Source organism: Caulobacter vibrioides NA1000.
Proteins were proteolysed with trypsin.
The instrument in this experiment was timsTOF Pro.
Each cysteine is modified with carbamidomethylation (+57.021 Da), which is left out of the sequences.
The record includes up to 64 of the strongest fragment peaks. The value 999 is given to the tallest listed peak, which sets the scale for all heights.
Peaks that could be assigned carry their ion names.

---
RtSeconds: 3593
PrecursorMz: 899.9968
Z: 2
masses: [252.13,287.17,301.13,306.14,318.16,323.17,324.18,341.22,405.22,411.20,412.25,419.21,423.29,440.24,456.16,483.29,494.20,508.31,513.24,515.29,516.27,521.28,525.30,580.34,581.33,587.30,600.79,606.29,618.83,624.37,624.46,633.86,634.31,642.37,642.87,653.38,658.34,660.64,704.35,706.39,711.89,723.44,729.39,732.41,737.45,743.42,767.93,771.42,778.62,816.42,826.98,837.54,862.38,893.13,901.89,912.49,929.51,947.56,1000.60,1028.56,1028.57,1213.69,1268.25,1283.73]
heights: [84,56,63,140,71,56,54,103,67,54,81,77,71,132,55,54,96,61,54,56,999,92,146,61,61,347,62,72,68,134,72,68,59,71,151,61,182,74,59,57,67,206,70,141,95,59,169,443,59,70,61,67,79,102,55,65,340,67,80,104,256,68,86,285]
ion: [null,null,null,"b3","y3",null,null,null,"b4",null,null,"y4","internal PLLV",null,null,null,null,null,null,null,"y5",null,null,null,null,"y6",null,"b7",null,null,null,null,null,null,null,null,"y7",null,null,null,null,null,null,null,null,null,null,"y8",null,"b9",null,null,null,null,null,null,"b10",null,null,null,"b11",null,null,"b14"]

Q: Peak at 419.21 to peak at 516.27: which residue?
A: Observed difference: 97.06. Matching residue: proline (P). Residue mass: 97.05.

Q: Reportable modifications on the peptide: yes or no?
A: Nope.

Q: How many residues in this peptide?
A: 19 residues long.

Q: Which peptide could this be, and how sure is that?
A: SAFVGSGPLLVLAAPTAVE
ID confidence: very high

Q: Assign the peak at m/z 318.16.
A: The ion y3 gives the peak at m/z 318.16; it corresponds to the last 3 residues (AVE), charge 1+.

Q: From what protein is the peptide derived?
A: Peptidase, M16 family (CCNA_02721, A0A0H3CCX1), residues 489 to 507.

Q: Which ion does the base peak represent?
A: The ion observed at m/z 516.27 is y5. It represents the last 5 residues (PTAVE), charge 1+.